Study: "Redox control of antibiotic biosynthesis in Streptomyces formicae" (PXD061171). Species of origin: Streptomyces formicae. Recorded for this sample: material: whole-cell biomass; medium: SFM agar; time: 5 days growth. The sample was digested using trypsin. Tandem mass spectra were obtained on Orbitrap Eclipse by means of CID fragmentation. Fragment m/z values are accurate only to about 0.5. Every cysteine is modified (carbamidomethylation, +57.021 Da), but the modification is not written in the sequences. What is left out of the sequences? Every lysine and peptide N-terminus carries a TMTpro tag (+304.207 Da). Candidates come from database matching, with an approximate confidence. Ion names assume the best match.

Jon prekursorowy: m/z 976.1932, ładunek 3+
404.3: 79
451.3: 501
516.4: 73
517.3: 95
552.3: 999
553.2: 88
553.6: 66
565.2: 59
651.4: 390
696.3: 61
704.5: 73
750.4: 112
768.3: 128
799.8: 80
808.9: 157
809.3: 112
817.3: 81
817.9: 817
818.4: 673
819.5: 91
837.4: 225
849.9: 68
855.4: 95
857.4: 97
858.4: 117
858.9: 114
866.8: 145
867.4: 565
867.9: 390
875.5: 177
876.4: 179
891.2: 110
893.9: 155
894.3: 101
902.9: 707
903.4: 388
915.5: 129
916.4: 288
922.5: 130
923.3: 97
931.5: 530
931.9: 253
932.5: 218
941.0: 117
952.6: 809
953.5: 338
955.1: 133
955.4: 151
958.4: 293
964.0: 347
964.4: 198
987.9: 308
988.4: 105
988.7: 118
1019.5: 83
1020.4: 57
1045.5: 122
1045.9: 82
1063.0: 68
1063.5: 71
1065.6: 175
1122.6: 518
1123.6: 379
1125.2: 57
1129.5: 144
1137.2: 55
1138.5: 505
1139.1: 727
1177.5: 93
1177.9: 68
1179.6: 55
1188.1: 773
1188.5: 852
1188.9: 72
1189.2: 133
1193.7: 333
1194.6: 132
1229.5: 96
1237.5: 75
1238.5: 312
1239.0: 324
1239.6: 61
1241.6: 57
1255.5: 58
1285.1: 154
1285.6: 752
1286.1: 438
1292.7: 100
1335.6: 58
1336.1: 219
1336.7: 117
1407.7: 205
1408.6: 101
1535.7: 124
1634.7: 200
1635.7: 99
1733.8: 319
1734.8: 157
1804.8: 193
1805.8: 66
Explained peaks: 451.3 y1 +K, 552.3 y2 +T, 651.4 y3 +V, 837.4 y4 +W, 952.6 y5 +D, 1065.6 y6 +I, 1122.6 y7 +G, 1193.7 y8 +A, 1292.7 y9 +V, 404.3 b1 +V, 517.3 b2 +L, 1019.5 b7, 1177.5 b9 +GT, 1407.7 b11 +TE, 704.5 b11^2+, 1535.7 b12 +Q, 768.3 b12^2+, 1634.7 b13 +V, 817.9 b13^2+, 1733.8 b14 +V, 867.4 b14^2+, 1804.8 b15 +A, 902.9 b15^2+, 931.5 b16^2+ +G, 987.9 b17^2+ +I, 1045.5 b18^2+ +D, 1138.5 b19^2+ +W, 1188.5 b20^2+ +V, 1239.0 b21^2+ +T, 857.4 b5-18, 915.5 b6-17, 808.9 b13-18^2+, 922.5 b16-18^2+, 858.4 b5-17 or b14-18^2+, 875.5 b5 or y13^2+, 553.2 y2 M+1, 953.5 y5 M+1, 1020.4 b7 M+1, 1123.6 y7 M+1, 1194.6 y8 M+1, 1408.6 b11 M+1, 1635.7 b13 M+1, 1734.8 b14 M+1, 1805.8 b15 M+1
Call: VLDDQGSGTTEQVVAGIDWVTK
ID confidence: secure
Competing matches: none
Mods: only the fixed ones
Molecular formula: C116[13C]14H210N28[15N]4O43
Monoisotopic mass: 2925.5581 Da
Mass error: -0.1 ppm
Intensity explained: 55%
Bonds covered: 15 of 21
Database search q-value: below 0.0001
Protein: Alkaline serine exoprotease A (KY5_6331, A0A291QHZ8)
Location: 222-243
Species: Streptomyces formicae
Neutral mass: 2925.558 Da